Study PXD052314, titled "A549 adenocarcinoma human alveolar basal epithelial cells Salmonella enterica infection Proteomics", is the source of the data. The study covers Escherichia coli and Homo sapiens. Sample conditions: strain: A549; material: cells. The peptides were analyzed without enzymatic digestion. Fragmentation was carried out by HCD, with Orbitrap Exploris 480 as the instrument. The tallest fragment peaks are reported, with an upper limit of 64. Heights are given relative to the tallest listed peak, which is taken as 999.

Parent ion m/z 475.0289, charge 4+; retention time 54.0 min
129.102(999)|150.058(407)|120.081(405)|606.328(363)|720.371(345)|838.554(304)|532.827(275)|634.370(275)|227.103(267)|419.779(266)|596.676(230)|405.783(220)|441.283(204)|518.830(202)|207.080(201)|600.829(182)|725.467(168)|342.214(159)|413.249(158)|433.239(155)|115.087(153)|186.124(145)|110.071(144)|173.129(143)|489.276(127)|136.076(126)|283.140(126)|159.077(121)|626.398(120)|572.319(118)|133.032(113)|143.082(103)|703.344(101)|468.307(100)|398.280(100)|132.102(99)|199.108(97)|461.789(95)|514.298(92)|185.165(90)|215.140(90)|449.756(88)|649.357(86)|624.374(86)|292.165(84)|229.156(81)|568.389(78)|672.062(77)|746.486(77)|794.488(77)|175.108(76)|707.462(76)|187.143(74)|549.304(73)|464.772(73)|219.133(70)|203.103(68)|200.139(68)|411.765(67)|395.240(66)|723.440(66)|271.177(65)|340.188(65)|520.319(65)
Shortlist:
- AAKAVGKVIPELNGKLTGM (50%)
- AAKAVGKVLPELNGKLTGM (50%)
Fragment ions, taking the likeliest candidate:
150.058  y1
606.328  y6
720.371  y7
838.554  b9
532.827  b11++
419.779  b9++
441.283  b5
207.080  y2
725.467  b8
342.214  b4
413.249  int. LNGK
115.087  a2
626.398  b7
143.082  b2
703.344  y7-NH3
468.307  b10++
707.462  b8-H2O
549.304  y5
271.177  b3
340.188  int. IPE